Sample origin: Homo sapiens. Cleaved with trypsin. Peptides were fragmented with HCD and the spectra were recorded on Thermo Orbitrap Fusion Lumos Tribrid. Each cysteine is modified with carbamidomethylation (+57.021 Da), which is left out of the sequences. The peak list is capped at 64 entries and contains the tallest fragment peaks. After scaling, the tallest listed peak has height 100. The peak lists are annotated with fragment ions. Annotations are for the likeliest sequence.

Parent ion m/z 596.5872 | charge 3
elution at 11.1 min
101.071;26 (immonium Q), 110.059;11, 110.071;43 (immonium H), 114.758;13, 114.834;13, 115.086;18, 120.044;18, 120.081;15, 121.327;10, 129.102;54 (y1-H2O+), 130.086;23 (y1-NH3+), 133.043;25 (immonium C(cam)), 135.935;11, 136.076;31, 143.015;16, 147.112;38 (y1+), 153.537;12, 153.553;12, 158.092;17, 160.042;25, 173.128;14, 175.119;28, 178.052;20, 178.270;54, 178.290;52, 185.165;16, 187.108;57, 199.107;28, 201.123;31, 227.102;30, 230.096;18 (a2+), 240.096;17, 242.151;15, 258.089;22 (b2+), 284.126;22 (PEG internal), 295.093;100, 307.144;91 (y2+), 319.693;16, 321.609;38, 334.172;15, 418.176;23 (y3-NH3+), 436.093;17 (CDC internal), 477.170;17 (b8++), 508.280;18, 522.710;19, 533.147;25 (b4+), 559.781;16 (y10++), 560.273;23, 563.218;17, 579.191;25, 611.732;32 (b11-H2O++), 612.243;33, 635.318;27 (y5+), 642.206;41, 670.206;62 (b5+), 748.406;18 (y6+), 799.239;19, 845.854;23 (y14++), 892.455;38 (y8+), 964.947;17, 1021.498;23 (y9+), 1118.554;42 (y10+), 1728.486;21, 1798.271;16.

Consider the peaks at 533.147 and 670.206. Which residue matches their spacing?
A difference of 137.059 is observed; it matches histidine (H), residue mass 137.059.

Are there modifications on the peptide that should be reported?
None.

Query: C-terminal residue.
K, that is, lysine.

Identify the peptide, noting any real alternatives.
- PCDCHPEGSLSLQCK, secure

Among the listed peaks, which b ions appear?
b2, b4, b5 and b8.

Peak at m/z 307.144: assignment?
The ion y2+ gives the peak at m/z 307.144; it corresponds to the last 2 residues (CK), charge 1+.

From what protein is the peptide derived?
Laminin subunit gamma-1 (LAMC1, P11047), residues 982 to 996.

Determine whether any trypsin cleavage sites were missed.
No missed sites.